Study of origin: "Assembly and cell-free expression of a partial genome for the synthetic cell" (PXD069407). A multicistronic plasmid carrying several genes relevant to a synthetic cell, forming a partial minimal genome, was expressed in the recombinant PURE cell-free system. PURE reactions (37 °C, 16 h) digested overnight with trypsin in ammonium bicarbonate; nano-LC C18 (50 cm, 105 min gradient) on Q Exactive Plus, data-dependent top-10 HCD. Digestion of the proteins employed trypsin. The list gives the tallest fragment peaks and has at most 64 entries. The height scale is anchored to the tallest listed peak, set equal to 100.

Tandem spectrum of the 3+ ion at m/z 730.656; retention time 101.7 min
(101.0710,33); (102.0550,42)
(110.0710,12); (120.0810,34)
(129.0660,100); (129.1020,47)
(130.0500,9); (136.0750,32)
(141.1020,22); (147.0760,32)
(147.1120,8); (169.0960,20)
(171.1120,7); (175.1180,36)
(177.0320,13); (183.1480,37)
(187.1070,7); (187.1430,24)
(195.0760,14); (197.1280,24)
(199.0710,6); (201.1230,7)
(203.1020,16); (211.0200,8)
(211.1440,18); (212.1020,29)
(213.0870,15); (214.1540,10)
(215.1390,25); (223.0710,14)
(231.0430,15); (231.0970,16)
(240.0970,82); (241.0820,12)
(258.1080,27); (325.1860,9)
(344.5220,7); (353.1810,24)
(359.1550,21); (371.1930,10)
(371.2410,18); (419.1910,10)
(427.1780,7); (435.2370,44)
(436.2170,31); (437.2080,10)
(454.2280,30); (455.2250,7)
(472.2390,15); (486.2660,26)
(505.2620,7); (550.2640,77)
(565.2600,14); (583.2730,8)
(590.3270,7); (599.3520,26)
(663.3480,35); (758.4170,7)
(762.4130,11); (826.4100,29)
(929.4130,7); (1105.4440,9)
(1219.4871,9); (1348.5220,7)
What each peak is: {"immonium Q": 101.0710, "a1": 102.0550, "immonium Y": 136.0750, "y1": 175.1180, "b2-H2O": 240.0970, "b2-NH3": 241.0820, "b2": 258.1080, "b3-H2O": 353.1810, "int TEQ": 359.1550, "b3": 371.1930, "y3-CH4SO": 371.2410, "y3": 435.2370, "b4-H2O": 454.2280, "b4": 472.2390, "y4-CH4SO": 486.2660, "int YLDL": 505.2620, "y4": 550.2640, "b5-H2O": 583.2730, "y5-CH4SO": 599.3520, "y5": 663.3480, "y6-CH4SO": 762.4130, "y6": 826.4100, "y8": 1348.5220}
Best candidate: EQLTEQLNC(+305.07)YLDLM(+15.99)R
Confidence in the match: 80%
Other possibilities: other - 20%
Precursor neutral mass: 2188.946 Da